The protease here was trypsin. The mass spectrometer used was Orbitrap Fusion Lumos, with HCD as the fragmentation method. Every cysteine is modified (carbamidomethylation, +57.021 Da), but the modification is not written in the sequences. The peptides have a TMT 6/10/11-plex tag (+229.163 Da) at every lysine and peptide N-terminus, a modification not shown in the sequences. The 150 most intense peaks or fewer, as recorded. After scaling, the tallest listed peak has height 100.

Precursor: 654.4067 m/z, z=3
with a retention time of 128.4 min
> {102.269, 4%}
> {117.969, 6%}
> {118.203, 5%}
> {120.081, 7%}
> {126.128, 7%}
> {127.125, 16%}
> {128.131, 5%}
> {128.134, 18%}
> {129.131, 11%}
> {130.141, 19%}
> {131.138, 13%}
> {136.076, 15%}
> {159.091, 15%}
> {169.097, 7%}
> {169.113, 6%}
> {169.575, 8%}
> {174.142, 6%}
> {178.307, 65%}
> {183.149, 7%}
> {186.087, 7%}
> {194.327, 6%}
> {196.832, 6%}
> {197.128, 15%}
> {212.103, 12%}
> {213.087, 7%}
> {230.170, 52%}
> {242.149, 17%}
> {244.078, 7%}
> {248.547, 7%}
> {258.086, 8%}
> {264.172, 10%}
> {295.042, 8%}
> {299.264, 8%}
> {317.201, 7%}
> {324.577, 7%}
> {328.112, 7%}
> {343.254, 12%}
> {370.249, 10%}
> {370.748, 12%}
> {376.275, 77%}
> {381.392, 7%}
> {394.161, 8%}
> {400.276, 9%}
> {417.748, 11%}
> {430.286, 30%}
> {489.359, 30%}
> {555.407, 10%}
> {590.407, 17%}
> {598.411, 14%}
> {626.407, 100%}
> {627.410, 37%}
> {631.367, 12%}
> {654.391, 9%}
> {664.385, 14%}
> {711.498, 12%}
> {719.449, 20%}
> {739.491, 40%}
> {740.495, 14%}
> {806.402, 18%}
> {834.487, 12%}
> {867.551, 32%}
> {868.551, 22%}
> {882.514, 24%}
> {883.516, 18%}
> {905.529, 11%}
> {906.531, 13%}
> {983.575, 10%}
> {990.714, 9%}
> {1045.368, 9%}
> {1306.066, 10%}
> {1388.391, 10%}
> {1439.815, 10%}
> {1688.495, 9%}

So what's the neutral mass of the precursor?
In daltons, 1960.198, from (m/z − 1.00728) × 3.

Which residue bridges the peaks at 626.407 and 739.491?
Gap 113.084: leucine or isoleucine (L/I), residue mass 113.084.

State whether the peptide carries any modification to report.
No modification to report.

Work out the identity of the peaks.
376.28 (y1), 489.36 (y2), 590.41 (y3), 719.45 (y4), 882.51 (y5), 317.20 (b1), 430.29 (b2), 626.41 (b4), 739.49 (b5), 867.55 (b6), 598.41 (a4), 711.50 (a5), 197.13 (int PV), 242.15 (int IQ), 394.16 (int YET), 136.08 (Imm-Y), 230.17 (intact tag), 126.13 (reporter), 127.13 (reporter), 128.13 (reporter), 128.13 (reporter), 129.13 (reporter), 130.14 (reporter), 131.14 (reporter), 627.41 (b4 iso1), 740.50 (b5 iso1), 868.55 (b6 iso1), 883.52 (y5 iso1)

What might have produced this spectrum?
SIPVIQIVYETLK
Confidence in the match: 99%

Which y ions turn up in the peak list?
y1, y2, y3, y4 and y5.

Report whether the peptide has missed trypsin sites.
No site was missed.

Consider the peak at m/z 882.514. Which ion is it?
m/z 882.514 corresponds to y5, i.e. the last 5 residues (YETLK), charge 1+.

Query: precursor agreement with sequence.
We calculate m/z 654.4078, so the error is -1.6 ppm.